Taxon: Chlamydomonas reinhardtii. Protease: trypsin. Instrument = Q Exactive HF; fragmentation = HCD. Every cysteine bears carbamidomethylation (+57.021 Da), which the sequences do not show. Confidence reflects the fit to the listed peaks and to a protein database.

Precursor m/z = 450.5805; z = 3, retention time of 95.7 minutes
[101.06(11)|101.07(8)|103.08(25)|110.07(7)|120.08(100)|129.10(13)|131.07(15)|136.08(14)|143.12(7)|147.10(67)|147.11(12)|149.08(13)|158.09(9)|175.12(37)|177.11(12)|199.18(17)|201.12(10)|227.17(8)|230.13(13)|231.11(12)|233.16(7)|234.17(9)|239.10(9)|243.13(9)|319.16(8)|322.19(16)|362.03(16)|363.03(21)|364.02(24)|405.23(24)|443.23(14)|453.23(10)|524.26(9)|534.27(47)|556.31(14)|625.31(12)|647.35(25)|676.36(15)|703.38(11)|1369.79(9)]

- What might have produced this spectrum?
  KANELFIEMVR
Estimated probability: 99%

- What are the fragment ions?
  175.12 is y1; 405.23 is y3; 534.27 is y4; 647.35 is y5; 443.23 is b4; 556.31 is b5; 703.38 is b6; 158.09 is y1-NH3; 149.08 is b3-NH3++; 243.13 is internal EL; 120.08 is Imm-F

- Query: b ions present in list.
  b4, b5 and b6.